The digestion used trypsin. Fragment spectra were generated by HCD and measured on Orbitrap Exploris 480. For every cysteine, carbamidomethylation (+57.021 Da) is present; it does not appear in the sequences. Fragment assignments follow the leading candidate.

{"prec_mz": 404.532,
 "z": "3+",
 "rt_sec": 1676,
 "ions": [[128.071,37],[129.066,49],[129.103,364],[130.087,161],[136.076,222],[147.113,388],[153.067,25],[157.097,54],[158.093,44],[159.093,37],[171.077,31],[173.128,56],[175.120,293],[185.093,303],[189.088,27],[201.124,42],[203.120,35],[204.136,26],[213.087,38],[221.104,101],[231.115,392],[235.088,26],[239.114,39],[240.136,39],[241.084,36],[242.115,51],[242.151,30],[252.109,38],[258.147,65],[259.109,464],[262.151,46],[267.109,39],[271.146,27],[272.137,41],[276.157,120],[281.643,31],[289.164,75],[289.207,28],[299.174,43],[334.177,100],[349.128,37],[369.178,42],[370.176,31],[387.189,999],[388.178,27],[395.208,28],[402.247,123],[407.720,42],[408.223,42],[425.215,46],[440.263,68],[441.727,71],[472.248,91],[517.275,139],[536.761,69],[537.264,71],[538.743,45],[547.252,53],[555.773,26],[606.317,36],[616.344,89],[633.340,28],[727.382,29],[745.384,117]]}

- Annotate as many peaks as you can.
  y1 at 175.12; y4 at 517.28; y3 at 402.25; y6 at 745.38; y5 at 616.34; y2 at 289.16; y7++ at 441.73; y9-NH3++ at 547.25; y1-NH3 at 158.09; y2-NH3 at 272.14; y6-H2O at 727.38; y9++ at 555.77

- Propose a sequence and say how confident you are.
  TNNHEVDLNR (99%)

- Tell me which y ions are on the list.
  y1, y2, y3, y4, y5, y6, y7 and y9.

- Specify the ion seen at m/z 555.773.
  What appears at m/z 555.773 is y9++, namely the last 9 residues (NNHEVDLNR), charge 2+.